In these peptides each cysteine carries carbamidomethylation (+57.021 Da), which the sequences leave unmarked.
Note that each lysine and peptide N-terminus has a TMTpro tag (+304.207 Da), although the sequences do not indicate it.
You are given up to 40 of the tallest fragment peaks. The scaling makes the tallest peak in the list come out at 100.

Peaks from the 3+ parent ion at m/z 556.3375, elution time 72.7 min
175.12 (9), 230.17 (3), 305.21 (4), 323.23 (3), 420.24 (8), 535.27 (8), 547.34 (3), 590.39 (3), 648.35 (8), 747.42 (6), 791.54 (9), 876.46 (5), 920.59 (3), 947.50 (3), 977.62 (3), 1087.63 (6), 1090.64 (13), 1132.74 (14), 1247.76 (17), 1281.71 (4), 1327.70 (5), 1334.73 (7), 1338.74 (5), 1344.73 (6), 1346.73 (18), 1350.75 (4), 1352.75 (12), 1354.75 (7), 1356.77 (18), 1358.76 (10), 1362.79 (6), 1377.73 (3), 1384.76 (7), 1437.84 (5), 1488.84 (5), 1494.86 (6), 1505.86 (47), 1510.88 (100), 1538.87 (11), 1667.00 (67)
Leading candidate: EELAEALRK, probability 90%
Modified residues: only the fixed ones | Elemental formula: C61[13C]14H129N15[15N]4O22 | Theoretical neutral mass: 1665.9911 Da | Error: -0.2 ppm | Backbone bonds with an ion: 3 of 8 | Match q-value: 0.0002 | From protein: DNA replication licensing factor MCM4 (Mcm4, A6JSR9) | Protein positions: 798-806 | Precursor neutral mass: 1665.991 Da
Assigned peaks:
1667.00 precursor
791.54 y4
747.42 b4
876.46 b5
305.21 intact tag
920.59 y5
947.50 b6
590.39 y2-17

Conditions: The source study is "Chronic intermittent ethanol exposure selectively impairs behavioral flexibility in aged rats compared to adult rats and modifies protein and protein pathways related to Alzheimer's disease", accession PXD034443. Species of origin: Rattus norvegicus. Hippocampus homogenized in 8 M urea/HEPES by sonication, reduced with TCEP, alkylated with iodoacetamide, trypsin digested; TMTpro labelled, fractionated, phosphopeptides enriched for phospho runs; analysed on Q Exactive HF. Experimental condition: material: hippocampus; time: young adult (8 weeks old at start); tmt mix: ethanol gavage and water gavage rats; fraction: 3. Enzymatic digestion was performed using trypsin. Measured on Q Exactive HF.